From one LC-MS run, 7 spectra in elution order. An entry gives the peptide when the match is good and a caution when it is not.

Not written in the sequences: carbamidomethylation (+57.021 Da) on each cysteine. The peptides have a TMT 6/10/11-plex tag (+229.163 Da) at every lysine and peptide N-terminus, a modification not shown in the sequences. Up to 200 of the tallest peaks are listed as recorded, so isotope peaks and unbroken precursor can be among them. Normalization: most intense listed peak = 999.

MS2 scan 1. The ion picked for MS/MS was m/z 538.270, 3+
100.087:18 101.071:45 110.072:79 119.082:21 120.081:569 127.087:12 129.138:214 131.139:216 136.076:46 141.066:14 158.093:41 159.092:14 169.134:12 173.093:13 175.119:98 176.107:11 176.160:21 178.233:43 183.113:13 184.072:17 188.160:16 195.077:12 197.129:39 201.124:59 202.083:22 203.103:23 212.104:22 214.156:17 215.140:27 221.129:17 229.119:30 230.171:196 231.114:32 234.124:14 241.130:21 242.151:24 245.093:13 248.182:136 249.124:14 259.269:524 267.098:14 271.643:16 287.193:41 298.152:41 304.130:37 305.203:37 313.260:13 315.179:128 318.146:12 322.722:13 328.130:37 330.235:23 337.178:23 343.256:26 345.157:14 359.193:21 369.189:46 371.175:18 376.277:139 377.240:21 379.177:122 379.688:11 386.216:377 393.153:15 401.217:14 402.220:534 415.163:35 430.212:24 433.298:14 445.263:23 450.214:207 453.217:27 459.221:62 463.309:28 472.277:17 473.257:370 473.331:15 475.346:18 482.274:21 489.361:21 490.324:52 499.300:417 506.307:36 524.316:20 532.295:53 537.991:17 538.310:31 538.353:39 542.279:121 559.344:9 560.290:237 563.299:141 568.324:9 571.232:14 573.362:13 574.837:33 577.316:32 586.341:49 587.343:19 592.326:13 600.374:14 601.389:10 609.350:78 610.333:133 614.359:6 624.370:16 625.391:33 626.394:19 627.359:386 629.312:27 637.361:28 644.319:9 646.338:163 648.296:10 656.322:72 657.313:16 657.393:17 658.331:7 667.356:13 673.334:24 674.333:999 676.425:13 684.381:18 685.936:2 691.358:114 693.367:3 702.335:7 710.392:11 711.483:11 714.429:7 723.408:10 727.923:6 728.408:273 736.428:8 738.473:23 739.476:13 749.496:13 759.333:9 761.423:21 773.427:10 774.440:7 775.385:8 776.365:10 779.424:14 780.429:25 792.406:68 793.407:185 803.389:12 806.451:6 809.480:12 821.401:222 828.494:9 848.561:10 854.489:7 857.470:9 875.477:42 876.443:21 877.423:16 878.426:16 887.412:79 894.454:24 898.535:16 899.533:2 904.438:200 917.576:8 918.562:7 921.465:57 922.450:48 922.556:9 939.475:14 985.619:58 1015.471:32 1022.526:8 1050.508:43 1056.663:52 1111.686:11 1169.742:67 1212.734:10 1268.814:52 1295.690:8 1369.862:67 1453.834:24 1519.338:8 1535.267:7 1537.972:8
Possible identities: {"GN(+0.98)ASNFTQLAGM(+15.99)R": 0.99}
Chemical formula: C64[13C]4H110N19[15N]O23S | Theoretical neutral mass: 1611.7878 Da | Share of listed intensity explained: 65% | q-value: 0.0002 | From protein: DNA-directed RNA polymerase subunit beta' (rpoC, P37871) | Organism: Bacillus subtilis | Order not shown by the fragments: G11-M12
Fragment matches:
674.33	b5+
120.08	F immonium
402.22	b2+
499.30	y5-CH4SO+
627.36	y6-CH4SO+
386.22	y4-CH4SO+
473.26	b3+
728.41	y7-CH4SO+
560.29	b4+
821.40	b6+
131.14	reporter ion
129.14	reporter ion
450.21	y4+
904.44	b7-H2O+
230.17	tag ion
793.41	a6+
646.34	a5+
563.30	y5+
315.18	y3-CH4SO+
379.18	y3+
542.28	b4-H2O+
691.36	y6+
175.12	y1+
656.32	b5-H2O+
792.41	y7+
921.47	y8-H2O+
532.30	a4+
922.45	b7+
101.07	Q immonium
1050.51	b8+
875.48	y8-CH4SO+
158.09	y1-NH3+
287.19	b1+
231.11	FT-H2O internal
242.15	QL internal
894.45	a7+
445.26	a3+
202.08	SN internal
214.16	QL-CO internal
221.13	FT-CO internal
184.07	SN-H2O internal
657.31	b5-NH3+
249.12	FT internal
939.48	y8+
803.39	b6-H2O+
775.39	y7-NH3+

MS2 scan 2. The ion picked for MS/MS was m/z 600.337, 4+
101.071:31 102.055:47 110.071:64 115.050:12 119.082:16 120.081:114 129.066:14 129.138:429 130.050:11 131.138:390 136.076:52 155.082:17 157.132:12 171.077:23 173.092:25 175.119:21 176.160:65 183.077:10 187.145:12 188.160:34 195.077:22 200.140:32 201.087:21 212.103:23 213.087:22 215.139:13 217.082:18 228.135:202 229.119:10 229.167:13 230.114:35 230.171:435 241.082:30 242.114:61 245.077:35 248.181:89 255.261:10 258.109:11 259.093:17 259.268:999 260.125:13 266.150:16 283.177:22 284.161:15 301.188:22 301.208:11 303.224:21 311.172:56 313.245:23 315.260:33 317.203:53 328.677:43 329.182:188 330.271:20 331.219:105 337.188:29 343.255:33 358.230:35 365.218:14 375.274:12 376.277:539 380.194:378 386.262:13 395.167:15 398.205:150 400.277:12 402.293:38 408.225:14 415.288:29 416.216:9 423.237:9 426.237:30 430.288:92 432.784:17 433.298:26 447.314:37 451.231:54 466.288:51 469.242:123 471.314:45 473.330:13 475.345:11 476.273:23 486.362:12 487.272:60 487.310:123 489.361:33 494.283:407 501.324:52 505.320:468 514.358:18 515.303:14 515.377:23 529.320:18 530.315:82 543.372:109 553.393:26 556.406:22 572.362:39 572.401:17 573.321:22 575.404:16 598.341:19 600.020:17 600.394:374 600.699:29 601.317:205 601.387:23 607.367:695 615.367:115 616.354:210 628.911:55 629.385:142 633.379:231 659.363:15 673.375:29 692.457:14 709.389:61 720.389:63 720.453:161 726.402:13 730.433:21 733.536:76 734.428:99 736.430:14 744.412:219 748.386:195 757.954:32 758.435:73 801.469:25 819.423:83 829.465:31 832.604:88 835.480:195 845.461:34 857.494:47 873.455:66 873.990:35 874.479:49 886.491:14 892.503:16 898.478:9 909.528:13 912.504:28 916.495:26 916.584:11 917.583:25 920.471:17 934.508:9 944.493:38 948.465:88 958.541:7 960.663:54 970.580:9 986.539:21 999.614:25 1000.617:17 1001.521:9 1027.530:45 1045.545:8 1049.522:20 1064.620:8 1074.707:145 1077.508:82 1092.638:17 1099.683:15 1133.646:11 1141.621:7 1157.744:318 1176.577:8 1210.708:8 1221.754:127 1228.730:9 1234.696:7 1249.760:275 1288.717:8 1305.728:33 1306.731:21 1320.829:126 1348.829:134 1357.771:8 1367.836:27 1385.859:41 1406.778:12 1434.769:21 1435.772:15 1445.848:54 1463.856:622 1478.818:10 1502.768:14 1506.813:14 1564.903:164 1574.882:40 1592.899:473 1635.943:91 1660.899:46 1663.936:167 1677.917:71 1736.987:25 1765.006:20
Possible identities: {"TYLIN(+0.98)GKVDEATQEK as its M+1 isotope": 0.90}
Chemical formula: C98[13C]12H180N21[15N]3O34 | Theoretical neutral mass: 2396.3407 Da | Share of listed intensity explained: 51% | From protein: Ribonuclease R (rnr, O32231) | Organism: Bacillus subtilis | Order not shown by the fragments: none
Fragment matches:
607.37	b3+
1463.86	b9+
376.28	y1+
1592.90	b10+
505.32	y2+
230.17	tag ion
129.14	reporter ion
494.28	b2+
131.14	reporter ion
1249.76	b7+
633.38	y3+
616.35	y3-NH3+
835.48	b5+
1663.94	b11+
1564.90	a10+
720.45	b4+
629.39	N(+0.98)GKV internal
1348.83	b8+
1320.83	a8+
487.31	y2-H2O+
615.37	y3-H2O+
331.22	b1+
734.43	y4+
1635.94	a11+
530.32	N(+0.98)GK internal
1677.92	y11+
1445.85	b9-H2O+
136.08	Y immonium
466.29	a2+
102.06	E immonium
1660.90	y11-NH3+
1574.88	b10-H2O+
572.36	KVD internal
230.11	TQ internal
245.08	DE internal
873.99	b12-H2O++
101.07	Q immonium
415.29	GK internal
916.50	y6-H2O+
173.09	AT internal
476.27	b2-H2O+
212.10	TQ-H2O internal
201.09	EA internal
303.22	a1+
514.36	GKV internal
217.08	DE-CO internal
155.08	AT-H2O internal
892.50	b6+
692.46	a4+
258.11	QE internal
183.08	EA-H2O internal
229.12	IN(+0.98) internal
934.51	y6+

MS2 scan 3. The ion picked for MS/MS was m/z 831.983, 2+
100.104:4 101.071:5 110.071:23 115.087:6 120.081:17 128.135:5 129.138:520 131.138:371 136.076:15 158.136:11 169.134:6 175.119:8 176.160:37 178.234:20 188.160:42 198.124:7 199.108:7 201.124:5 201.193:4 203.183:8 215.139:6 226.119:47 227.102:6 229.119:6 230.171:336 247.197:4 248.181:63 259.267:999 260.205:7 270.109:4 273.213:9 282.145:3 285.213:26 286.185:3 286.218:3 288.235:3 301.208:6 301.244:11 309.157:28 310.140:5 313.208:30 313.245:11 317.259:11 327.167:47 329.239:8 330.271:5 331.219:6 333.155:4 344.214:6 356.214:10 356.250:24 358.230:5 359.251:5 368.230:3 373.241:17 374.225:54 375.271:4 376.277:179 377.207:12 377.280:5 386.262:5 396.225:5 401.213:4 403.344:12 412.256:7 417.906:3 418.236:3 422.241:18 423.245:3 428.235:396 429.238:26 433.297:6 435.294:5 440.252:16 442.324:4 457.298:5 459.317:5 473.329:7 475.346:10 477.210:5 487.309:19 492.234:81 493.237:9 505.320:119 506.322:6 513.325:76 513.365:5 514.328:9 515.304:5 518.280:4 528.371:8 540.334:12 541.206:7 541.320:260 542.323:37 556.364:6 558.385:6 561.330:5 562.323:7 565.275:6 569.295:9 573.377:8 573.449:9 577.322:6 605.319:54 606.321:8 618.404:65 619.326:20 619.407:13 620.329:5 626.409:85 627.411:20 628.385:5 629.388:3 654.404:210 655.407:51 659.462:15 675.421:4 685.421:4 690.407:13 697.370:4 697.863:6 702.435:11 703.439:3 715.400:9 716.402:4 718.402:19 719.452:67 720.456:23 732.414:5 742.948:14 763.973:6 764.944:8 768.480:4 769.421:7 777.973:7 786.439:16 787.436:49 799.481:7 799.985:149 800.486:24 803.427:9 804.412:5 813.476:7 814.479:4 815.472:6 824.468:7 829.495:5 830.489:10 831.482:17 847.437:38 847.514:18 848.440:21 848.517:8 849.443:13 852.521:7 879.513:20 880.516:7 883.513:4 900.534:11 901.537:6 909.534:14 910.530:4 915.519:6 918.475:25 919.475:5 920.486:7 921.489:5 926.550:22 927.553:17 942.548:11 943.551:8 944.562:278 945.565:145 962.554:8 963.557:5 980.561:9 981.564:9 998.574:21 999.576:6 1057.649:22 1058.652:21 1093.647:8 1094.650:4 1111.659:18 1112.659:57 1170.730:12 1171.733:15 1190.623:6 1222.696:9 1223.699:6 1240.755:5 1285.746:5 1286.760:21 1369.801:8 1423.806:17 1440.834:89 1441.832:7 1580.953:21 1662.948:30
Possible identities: {"M(+15.99)DLLPQTIEK as its M+1 isotope": 0.99}
Chemical formula: C68[13C]8H130N14[15N]2O22S | Theoretical neutral mass: 1660.9475 Da | Share of listed intensity explained: 58% | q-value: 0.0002 | From protein: Dipicolinate synthase subunit B (dpaB, Q04810) | Organism: Bacillus subtilis | Order not shown by the fragments: none
Fragment matches:
129.14	reporter ion
428.24	b2-CH4SO+
131.14	reporter ion
230.17	tag ion
944.56	y6+
541.32	b3-CH4SO+
654.40	b4-CH4SO+
376.28	y1+
799.99	prec-CH4SO++ M+1
945.57	y6+ M+1
505.32	y2+
492.23	b2+
719.45	y4+
618.40	y3+
605.32	b3+
655.41	b4-CH4SO+ M+1
327.17	PQT internal
542.32	b3-CH4SO+ M+1
309.16	PQT-H2O internal
429.24	b2-CH4SO+ M+1
800.49	prec-CH4SO++ M+2
720.46	y4+ M+1
1057.65	y7+
926.55	y6-H2O+
1058.65	y7+ M+1
879.51	b6-CH4SO+
487.31	y2-H2O+
718.40	b4+
847.51	y5+
927.55	y6-H2O+ M+1
831.48	prec++
440.25	LPQT internal
1171.73	y8+ M+1
619.41	y3+ M+1
690.41	a4+
377.21	b1+
1170.73	y8+
569.30	PQTIE internal
981.56	b7-CH4SO+ M+1
980.56	b7-CH4SO+
1222.70	b9-CH4SO+
493.24	b2+ M+1
606.32	b3+ M+1
848.52	y5+ M+1
1093.65	b8-CH4SO+
880.52	b6-CH4SO+ M+1
799.48	prec-CH4SO++
577.32	a3+
1223.70	b9-CH4SO+ M+1
506.32	y2+ M+1
377.28	y1+ M+1
829.50	y5-H2O+
359.25	y1-NH3+
128.14	reporter ion
101.07	Q immonium
1094.65	b8-CH4SO+ M+1

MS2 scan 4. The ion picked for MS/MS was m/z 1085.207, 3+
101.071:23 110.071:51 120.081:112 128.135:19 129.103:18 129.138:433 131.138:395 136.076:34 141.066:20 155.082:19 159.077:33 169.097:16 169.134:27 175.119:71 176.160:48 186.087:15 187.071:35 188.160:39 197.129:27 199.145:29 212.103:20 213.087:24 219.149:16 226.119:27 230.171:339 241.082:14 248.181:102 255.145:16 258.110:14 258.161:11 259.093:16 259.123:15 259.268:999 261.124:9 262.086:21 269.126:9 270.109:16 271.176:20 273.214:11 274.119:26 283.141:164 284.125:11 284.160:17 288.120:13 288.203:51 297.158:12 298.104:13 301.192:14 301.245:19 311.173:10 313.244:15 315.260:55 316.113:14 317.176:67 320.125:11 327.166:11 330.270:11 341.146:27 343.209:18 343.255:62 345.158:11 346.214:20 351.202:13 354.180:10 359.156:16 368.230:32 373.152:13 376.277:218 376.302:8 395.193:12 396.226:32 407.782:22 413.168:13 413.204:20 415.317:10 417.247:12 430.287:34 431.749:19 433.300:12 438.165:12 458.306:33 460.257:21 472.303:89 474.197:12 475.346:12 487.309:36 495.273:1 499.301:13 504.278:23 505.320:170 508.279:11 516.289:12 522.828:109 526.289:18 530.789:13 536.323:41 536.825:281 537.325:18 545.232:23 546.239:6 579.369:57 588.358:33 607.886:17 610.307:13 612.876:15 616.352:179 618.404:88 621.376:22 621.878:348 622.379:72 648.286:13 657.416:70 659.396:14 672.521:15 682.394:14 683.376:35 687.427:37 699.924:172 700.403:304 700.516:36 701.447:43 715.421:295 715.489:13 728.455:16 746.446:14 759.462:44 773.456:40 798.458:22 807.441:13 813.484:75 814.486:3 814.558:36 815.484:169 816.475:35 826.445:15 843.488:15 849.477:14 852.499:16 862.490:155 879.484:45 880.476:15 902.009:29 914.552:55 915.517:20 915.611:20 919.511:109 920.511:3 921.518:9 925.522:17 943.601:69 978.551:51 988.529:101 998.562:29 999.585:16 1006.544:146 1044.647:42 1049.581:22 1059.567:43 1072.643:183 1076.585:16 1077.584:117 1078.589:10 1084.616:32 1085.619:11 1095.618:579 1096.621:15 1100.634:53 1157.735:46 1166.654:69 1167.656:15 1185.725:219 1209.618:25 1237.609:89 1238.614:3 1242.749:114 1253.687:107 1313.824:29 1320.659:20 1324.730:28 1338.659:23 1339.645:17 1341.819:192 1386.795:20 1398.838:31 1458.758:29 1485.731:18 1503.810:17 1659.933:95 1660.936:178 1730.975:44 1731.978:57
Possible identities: {"LSGEVFGSACTFGAGEEASAPGQIPVSELR as its M+1 isotope": 0.99}
Chemical formula: C138[13C]4H223N36[15N]O48S | Theoretical neutral mass: 3251.5971 Da | Share of listed intensity explained: 43% | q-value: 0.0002 | From protein: 3-dehydroquinate dehydratase (aroD, P35146) | Organism: Bacillus subtilis | Order not shown by the fragments: G13-E17, G22-Q23, P25-V26
Fragment matches:
1095.62	y10+
129.14	reporter ion
131.14	reporter ion
230.17	tag ion
700.40	y6+
715.42	b5+
616.35	b4+
283.14	PGQ internal
862.49	b6+
1006.54	b8+
1077.58	b9+
120.08	F immonium
919.51	b7+
1253.69	y12+
988.53	b8-H2O+
1237.61	b10+
813.48	y7+
175.12	y1+
1166.65	y11+
343.26	b1+
315.26	a1+
978.55	a8+
288.20	y2+
1059.57	b9-H2O+
687.43	a5+
487.31	b3+
683.38	y6-NH3+
430.29	b2+
588.36	a4+
396.23	PGQI internal
998.56	y9+
1324.73	y13+
226.12	APG internal
1209.62	a10+
504.28	y4+
1338.66	b11+
101.07	Q immonium
1049.58	a9+
271.18	y2-NH3+
1320.66	b11-H2O+
413.20	PVSE internal
128.14	reporter ion
526.29	PVSEL internal
1485.73	b12+
284.16	PVS internal
270.11	EAS-H2O internal
359.16	EASA internal
186.09	GAG internal
1096.62	y10+ M+1
1167.66	y11+ M+1
258.11	AGE internal
316.11	GEE internal
682.39	y6-H2O+
288.12	EAS internal
298.10	GEE-H2O internal
417.25	y3+
327.17	ASAP internal
354.18	APGQ internal
1078.59	b9+ M+1
920.51	b7+ M+1
1238.61	b10+ M+1
814.49	y7+ M+1

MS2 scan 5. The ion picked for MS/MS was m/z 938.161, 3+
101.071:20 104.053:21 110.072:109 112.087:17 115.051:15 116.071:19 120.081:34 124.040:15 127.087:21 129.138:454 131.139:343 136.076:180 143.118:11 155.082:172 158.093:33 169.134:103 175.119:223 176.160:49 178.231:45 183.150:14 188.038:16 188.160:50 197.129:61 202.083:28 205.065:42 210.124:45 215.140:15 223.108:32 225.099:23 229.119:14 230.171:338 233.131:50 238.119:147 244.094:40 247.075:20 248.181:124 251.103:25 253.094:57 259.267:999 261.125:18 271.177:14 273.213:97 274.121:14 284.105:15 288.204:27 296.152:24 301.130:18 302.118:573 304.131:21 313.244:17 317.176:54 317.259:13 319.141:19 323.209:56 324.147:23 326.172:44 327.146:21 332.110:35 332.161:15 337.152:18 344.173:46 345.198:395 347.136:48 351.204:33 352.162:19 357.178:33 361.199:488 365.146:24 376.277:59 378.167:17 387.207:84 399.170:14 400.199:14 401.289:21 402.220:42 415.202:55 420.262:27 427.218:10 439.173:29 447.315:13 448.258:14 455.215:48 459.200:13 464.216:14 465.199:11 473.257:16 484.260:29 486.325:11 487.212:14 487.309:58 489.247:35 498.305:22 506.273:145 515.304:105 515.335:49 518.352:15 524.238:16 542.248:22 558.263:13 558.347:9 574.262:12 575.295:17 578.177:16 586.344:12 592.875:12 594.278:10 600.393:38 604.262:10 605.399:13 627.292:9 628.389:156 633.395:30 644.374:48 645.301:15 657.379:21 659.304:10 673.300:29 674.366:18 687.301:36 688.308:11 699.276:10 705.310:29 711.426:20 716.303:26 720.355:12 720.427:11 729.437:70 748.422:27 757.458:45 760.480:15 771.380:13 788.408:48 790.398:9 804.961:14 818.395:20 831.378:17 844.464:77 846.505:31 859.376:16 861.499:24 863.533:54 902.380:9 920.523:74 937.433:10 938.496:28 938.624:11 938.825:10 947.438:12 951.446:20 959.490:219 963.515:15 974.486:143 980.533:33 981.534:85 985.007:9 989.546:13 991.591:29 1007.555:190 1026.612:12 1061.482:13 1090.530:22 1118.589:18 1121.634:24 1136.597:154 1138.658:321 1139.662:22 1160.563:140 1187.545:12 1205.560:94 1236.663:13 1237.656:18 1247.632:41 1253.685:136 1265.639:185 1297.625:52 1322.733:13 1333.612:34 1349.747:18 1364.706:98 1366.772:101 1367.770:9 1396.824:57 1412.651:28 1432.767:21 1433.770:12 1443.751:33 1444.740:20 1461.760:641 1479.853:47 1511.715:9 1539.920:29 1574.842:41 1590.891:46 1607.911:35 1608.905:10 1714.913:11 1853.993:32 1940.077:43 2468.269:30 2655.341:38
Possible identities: {"N(+0.98)GLLTDDMDQLLDFQKPYAR": 0.99}
Chemical formula: C119[13C]8H200N28[15N]2O39S | Theoretical neutral mass: 2811.4519 Da | Share of listed intensity explained: 36% | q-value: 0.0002 | From protein: NAD-dependent malic enzyme 3 (malS, O34389) | Organism: Bacillus subtilis | Order not shown by the fragments: P17-A19
Fragment matches:
129.14	reporter ion
345.20	b1+
131.14	reporter ion
230.17	tag ion
1138.66	y7+
175.12	y1+
959.49	b7+
136.08	Y immonium
628.39	b4+
506.27	y4+
1253.69	y8+
515.30	b3+
1366.77	y9+
1205.56	b9+
844.46	b6+
729.44	b5+
487.31	a3+
863.53	y5+
1479.85	y10+
1590.89	y11-NH3+
402.22	b2+
600.39	a4+
332.11	TDD internal
489.25	y4-NH3+
1607.91	y11+
1333.61	b10+
120.08	F immonium
357.18	DQL internal
158.09	y1-NH3+
1853.99	y13+
846.51	y5-NH3+
633.40	FQK internal
2468.27	y19+
991.59	y6+
748.42	DFQK internal
1121.63	y7-NH3+
1139.66	y7+ M+1
1090.53	b8+
104.05	M immonium
711.43	b5-H2O+
101.07	Q immonium
1237.66	y8-NH3+ M+1
1349.75	y9-NH3+
112.09	R-NH3 immonium
332.16	PYA internal
1236.66	y8-NH3+
1187.55	b9-H2O+
1608.91	y11+ M+1
1367.77	y9+ M+1
985.01	y14++

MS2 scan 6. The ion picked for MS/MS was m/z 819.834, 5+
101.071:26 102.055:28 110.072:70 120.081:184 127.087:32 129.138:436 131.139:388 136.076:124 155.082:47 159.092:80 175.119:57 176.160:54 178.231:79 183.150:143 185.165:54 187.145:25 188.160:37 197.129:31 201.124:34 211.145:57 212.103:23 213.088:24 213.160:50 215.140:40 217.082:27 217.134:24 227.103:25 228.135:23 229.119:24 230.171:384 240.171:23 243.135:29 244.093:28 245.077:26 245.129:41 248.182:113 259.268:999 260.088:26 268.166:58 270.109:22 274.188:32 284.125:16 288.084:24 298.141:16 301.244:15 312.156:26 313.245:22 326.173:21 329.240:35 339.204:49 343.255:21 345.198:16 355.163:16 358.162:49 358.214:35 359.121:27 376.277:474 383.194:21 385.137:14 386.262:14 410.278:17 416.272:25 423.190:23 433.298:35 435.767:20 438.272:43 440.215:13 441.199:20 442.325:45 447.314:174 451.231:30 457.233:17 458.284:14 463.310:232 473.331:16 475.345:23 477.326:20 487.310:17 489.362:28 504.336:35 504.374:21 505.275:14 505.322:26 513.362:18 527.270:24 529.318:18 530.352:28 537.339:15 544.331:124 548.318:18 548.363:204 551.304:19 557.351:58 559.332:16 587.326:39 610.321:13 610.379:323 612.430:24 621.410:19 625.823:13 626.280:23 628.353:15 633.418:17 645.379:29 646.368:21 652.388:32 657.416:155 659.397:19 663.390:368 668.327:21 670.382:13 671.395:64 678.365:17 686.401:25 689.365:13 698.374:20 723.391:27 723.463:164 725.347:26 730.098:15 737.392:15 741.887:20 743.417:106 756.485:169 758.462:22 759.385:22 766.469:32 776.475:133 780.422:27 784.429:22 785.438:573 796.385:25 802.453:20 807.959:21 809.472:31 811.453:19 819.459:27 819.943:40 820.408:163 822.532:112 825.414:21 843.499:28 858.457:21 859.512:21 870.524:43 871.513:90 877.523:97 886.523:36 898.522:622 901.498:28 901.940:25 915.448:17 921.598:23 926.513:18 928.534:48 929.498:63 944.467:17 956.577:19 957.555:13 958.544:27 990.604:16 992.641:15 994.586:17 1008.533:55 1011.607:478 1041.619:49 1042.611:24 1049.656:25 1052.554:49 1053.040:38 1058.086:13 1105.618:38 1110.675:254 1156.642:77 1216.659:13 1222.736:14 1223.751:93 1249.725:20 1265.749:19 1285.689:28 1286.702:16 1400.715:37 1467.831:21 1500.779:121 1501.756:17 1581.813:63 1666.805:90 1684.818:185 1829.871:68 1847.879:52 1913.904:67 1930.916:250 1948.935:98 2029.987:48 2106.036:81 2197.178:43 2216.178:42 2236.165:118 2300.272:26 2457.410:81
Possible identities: {"SVQLVN(+0.98)GIDEDM(+15.99)NSYTVGPIVANGDPIGAVVIFSK as its M+1 isotope": 0.50, "SVQLVN(+0.98)GIDEDM(+15.99)NSYTVGPIVAN(+0.98)GDPIGAVVIFSK": 0.30, "SVQLVN(+0.98)GIDEDM(+15.99)N(+0.98)SYTVGPIVANGDPIGAVVIFSK": 0.05}
From protein: Stage V sporulation protein T (spoVT, P37554) | Organism: Bacillus subtilis
Fragment matches under the best match:
376.28	y1+
129.14	reporter ion
131.14	reporter ion
230.17	tag ion
610.38	y3+
463.31	y2+
1684.82	b14-CH4SO+
120.08	F immonium
756.49	b5+
723.46	y4+
657.42	b4+
136.08	Y immonium
544.33	b3+
822.53	y5+
1948.94	b16-CH4SO+
871.51	b6+
1156.64	b9+
268.17	GPI internal
339.20	PIGA internal
358.16	IDE internal
1041.62	b8+
928.53	b7+
438.27	PIGAV internal
1400.72	b11+
102.06	E immonium
1285.69	b10+
101.07	Q immonium
1049.66	y8+
416.27	b2+
228.14	GAV internal
921.60	y6+
270.11	GDP internal
326.17	DPI internal
383.19	GDPI internal
1286.70	b10+ M+1
537.34	PIGAVV internal
992.64	y7+

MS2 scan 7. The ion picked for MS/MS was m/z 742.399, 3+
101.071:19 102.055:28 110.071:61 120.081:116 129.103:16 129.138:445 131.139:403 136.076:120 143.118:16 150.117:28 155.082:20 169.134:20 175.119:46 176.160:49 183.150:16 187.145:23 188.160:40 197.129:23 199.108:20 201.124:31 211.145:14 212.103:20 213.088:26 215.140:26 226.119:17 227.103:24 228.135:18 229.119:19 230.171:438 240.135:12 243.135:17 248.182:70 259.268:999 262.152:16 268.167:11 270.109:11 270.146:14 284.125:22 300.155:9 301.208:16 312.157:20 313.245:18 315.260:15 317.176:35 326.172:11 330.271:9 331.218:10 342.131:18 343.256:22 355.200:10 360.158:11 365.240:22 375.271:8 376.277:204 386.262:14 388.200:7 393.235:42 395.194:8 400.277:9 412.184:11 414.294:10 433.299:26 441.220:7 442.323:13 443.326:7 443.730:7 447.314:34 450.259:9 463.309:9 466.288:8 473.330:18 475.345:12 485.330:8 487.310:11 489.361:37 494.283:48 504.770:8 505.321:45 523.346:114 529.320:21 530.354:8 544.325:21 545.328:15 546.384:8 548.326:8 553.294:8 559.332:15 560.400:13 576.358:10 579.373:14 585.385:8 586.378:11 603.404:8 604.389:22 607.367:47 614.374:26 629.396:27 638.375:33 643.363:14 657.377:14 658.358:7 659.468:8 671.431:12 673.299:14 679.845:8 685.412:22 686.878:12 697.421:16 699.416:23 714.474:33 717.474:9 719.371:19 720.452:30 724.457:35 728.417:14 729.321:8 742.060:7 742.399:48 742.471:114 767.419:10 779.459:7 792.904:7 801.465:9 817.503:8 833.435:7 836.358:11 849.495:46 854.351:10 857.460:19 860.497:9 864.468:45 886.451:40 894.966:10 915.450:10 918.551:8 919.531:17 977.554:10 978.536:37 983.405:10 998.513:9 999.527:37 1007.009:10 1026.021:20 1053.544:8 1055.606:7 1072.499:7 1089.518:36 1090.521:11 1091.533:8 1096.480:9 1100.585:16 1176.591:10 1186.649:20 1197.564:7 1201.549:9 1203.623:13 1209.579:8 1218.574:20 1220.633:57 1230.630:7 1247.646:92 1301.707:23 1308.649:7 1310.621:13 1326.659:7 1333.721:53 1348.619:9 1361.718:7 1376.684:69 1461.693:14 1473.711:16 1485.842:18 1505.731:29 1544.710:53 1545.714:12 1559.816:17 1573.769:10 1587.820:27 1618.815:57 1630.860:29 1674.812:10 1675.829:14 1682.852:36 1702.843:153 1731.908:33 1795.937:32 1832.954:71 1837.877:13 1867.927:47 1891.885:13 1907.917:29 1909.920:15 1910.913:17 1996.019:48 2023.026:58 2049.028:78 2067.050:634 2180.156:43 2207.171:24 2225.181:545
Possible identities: {"YTIIEEFTLPEDFK with a sodium ion in place of a proton (+21.982 Da) (unlocalised)": 0.90}
From protein: Putative ribosomal RNA large subunit methyltransferase YwbD (ywbD, P39587) | Organism: Bacillus subtilis
Fragment matches:
2225.18	prec+
129.14	reporter ion
230.17	tag ion
131.14	reporter ion
376.28	y1+
1702.84	b12+
136.08	Y immonium
120.08	F immonium
523.35	y2+
1247.65	y8+
1832.95	y13+
1376.68	y9+
1618.82	y11+
742.40	prec+++
494.28	b2+
607.37	b3+
849.50	b5+
393.24	b1+
886.45	y5+
999.53	y6+
978.54	b6+
638.38	y3+
1731.91	y12+
720.45	b4+
1505.73	y10+
102.06	E immonium
1587.82	b11+
365.24	a1+
1559.82	a11+
1100.59	y7+
579.37	a3+
679.85	y9-H2O++
466.29	a2+
1230.63	y8-NH3+
443.73	y5++

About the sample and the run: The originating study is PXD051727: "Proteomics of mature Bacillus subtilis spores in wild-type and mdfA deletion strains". Sample origin: Bacillus subtilis PY79. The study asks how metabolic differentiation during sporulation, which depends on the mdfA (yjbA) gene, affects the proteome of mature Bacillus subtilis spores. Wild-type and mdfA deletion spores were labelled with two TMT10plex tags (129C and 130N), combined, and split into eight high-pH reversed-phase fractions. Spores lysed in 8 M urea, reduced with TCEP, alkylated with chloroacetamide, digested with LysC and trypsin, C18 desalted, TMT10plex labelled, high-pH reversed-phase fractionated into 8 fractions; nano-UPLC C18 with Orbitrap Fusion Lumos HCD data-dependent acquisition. Recorded for this sample: strain: PY79; material: mature spores; extract: high pH reversed-phase peptide fraction; fraction: 4. Proteolysis was carried out with trypsin.